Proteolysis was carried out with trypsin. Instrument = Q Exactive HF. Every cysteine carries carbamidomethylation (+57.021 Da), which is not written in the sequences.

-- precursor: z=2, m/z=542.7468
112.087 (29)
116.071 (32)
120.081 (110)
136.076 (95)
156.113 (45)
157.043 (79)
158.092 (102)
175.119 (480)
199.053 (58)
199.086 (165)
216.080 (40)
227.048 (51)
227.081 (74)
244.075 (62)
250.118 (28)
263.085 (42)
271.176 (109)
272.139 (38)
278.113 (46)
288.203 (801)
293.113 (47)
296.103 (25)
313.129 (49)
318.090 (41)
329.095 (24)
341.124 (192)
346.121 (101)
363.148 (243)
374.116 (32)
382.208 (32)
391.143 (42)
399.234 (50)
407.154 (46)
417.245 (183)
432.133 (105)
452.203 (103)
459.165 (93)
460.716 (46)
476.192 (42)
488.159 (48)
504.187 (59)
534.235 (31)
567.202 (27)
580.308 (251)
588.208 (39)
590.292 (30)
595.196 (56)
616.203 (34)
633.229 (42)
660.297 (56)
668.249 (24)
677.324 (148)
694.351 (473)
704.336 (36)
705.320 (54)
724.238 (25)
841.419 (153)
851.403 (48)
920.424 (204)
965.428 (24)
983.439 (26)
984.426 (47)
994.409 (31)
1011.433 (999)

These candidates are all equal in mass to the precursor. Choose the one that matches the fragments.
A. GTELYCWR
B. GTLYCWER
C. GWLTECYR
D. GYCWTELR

The answer is D.

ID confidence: probable, 90%
Annotation: 288.20 -> y2, 175.12 -> y1, 417.25 -> y3, 271.18 -> y2-NH3, 158.09 -> y1-NH3, 136.08 -> imm(Y), 399.23 -> y3-H2O, 534.24 -> precursor-NH3++, 112.09 -> imm(R-NH3), 567.20 -> b4, 668.25 -> b5